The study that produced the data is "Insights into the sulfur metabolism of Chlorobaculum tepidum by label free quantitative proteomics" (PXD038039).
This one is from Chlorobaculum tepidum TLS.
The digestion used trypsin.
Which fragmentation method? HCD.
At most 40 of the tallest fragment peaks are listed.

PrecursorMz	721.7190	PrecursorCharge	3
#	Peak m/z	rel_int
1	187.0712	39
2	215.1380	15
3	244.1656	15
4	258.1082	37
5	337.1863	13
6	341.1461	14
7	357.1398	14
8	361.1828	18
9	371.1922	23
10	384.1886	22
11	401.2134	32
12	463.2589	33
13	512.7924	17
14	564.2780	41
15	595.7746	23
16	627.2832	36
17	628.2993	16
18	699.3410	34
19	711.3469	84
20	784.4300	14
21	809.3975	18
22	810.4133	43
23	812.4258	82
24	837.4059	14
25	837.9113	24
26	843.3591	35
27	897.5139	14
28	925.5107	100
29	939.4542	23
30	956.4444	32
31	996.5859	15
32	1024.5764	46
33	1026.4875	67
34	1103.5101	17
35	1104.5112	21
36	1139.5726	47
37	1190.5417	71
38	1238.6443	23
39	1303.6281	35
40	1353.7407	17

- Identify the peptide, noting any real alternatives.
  {"VRAEGDALLVLSEVFYPER": "99%"}

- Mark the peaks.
  187.0712,int. EG
258.1082,int. AEG
384.1886,y_3-NH3
401.2134,y_3
463.2589,b_9²⁺
512.7924,b_10²⁺
564.2780,y_4
628.2993,b_6
699.3410,b_7
711.3469,y_5
784.4300,a_8
810.4133,y_6
812.4258,b_8
897.5139,a_9
925.5107,b_9
939.4542,y_7
996.5859,a_10
1024.5764,b_10
1026.4875,y_8
1139.5726,y_9
1238.6443,y_10
1353.7407,b_13

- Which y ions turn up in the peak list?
  y3, y4, y5, y6, y7, y8, y9 and y10.

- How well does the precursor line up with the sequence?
  The m/z calculates to 721.7197, so the error is -0.9 ppm.

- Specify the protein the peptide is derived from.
  YfhO family protein (CT2205, Q8KAF7), residues 697 to 715.